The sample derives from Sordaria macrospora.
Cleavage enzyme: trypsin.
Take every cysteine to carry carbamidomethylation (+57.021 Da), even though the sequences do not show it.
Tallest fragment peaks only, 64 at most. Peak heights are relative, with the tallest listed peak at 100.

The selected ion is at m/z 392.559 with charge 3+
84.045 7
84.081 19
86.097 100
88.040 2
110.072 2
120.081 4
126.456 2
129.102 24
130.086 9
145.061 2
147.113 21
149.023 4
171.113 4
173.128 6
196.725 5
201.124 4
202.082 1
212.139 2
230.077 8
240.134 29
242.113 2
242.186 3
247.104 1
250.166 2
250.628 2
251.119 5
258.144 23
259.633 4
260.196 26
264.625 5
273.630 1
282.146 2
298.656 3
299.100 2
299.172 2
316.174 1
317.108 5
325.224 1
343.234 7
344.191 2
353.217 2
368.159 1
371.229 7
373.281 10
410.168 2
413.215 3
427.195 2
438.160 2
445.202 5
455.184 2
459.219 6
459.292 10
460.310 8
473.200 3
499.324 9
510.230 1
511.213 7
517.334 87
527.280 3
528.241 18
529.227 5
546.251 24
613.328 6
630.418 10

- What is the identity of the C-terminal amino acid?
  That is lysine (K).

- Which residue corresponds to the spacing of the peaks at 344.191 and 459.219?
  They sit 115.028 apart, and that matches aspartate (D) (residue mass 115.027).

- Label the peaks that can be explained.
  147.113 y1 +K, 260.196 y2 +L, 373.281 y3 +L, 460.310 y4 +S, 517.334 y5 +G, 630.418 y6 +L, 344.191 b3 +TKN, 459.219 b4 +D, 546.251 b5 +S, 273.630 b5++, 129.102 y1-H2O, 130.086 y1-NH3, 242.186 y2-H2O, 499.324 y5-H2O, 250.166 y5-H2O++, 212.139 b2-H2O, 528.241 b5-H2O, 529.227 b5-NH3, 264.625 b5-H2O++, 145.061 GS internal, 171.113 LG internal, 173.128 SL-CO internal, 201.124 SL internal, 202.082 ND-CO internal, 230.077 ND internal, 240.134 SLG-H2O internal, 258.144 SLG internal, 299.100 NDS-H2O internal, 317.108 NDS internal, 371.229 LGSL internal, 445.202 KNDS internal, 84.081 K-NH3 immonium, 86.097 L/I immonium, 88.040 D immonium

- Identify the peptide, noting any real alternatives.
  TKNDSLGSLLK (confidence 0.99)

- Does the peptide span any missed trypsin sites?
  1, after K2.

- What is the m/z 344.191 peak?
  m/z 344.191 is labelled b3, which refers to the first 3 residues (TKN), charge 1+.

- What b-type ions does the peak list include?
  b3, b4 and b5.

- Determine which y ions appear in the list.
  y1, y2, y3, y4, y5 and y6.